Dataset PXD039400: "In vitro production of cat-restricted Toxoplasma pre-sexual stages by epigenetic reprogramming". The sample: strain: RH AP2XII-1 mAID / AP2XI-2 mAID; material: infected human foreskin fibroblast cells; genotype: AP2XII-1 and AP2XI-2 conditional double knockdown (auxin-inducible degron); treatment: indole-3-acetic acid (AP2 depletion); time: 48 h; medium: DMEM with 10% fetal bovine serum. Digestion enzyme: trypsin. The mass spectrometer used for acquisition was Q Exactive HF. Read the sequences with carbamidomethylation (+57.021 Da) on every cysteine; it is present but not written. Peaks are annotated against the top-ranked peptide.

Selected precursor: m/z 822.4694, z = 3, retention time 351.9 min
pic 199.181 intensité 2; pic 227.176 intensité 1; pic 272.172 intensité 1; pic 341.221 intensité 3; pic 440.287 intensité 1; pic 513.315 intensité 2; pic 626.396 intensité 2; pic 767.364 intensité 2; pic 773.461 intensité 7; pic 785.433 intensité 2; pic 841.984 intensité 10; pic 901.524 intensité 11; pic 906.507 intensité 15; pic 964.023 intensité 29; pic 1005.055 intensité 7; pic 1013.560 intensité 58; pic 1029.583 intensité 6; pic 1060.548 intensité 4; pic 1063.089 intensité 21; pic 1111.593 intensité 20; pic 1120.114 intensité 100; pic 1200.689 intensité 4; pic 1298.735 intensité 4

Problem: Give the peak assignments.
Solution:
1120.114  y19 2+
1013.560  y17 2+
964.023  y16 2+
1063.089  y18 2+
1111.593  y19-NH3 2+
906.507  y15 2+
901.524  y7
841.984  y14 2+
773.461  y6
1005.055  y17-NH3 2+
1029.583  y8
341.221  b3
513.315  y4
626.396  y5
199.181  a2
227.176  b2
272.172  y2
440.287  b4

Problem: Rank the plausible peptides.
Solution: LINVVDELRDVGLQQFIQLPR
ID confidence: 99%
Could also be: nothing close

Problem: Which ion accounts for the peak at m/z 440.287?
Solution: The m/z 440.287 peak is b4, meaning the first 4 residues (LINV), charge 1+.